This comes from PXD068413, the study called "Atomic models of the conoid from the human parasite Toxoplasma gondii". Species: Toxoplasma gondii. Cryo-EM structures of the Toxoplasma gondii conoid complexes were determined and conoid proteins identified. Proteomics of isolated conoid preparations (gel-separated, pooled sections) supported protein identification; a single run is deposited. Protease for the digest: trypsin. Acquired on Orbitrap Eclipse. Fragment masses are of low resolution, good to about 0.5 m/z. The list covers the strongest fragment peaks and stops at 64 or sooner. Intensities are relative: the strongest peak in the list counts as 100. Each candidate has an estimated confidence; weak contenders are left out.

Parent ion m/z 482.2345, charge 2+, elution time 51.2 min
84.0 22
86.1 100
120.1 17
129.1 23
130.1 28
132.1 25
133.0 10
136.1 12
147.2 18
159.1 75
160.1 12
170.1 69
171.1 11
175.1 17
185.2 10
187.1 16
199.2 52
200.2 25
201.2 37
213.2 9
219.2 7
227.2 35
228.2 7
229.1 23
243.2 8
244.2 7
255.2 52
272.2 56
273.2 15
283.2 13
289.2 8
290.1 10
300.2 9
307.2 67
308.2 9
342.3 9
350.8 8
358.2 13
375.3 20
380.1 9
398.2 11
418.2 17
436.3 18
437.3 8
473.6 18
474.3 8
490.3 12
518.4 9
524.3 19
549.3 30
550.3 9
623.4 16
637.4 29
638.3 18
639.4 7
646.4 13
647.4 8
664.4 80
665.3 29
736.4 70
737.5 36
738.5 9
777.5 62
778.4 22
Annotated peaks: 86.1 immonium L/I; 129.1 y1-H2O; 147.2 y1; 272.2 a2; 289.2 y2-H2O; 300.2 b2; 307.2 y2; 418.2 y3-H2O; 436.3 y3; 473.6 precursor-H2O(2+); 549.3 y4; 550.3 y4 13C; 664.4 y5; 665.3 y5 13C; 777.5 y6; 778.4 y6 13C
Best candidate: WLDLEC[+57.0215]K (confidence 99%)
Molecular formula: C43H66N10O13S
Monoisotopic mass: 962.4532 Da
Precursor error: +1.3 ppm
Explained intensity: 37%
Bond coverage: 6 of 6
Taxon: Toxoplasma gondii
Observed mass: 962.454 Da